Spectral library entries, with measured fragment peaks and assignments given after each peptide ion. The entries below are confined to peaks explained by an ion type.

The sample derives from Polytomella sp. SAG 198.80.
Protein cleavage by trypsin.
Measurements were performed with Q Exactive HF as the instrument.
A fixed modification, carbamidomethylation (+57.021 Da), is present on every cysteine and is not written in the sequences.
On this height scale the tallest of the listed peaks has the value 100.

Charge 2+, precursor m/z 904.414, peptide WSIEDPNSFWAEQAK
159.091 : 4 [immonium W]
200.138 : 3 [y2-H2O]
246.122 : 1 [a2]
256.106 : 5 [b2-H2O]
274.117 : 5 [b2]
346.202 : 1 [y3]
358.158 : 2 [internal-IED]
369.189 : 6 [b3-H2O]
440.211 : 3 [y7++]
446.198 : 2 [internal-PNSF]
457.234 : 3 [y4-H2O]
475.248 : 6 [y4]
516.239 : 2 [b4]
546.286 : 13 [y5]
589.281 : 4 [y10++]
632.278 : 3 [internal-PNSFW]
703.311 : 5 [internal-PNSFWA]
732.361 : 21 [y6]
879.428 : 9 [y7]
966.463 : 12 [y8]
1080.499 : 9 [y9]
1177.553 : 100 [y10]
1292.579 : 23 [y11]
1403.608 : 9 [y12-H2O]
1421.634 : 25 [y12]
1621.725 : 10 [y14]
Certainty: confident, 99%

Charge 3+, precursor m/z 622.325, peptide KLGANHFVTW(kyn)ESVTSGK
120.081 : 21 [immonium F]
129.103 : 27 [y1-H2O]
291.167 : 13 [y3]
311.175 : 17 [b6++]
392.215 : 40 [y4]
578.318 : 52 [y6]
604.321 : 51 [b6-NH3]
707.358 : 51 [y7]
880.402 : 25 [y8-NH3]
897.432 : 28 [y8]
998.490 : 100 [y9]
1097.550 : 47 [y10]
Certainty: probable, 90%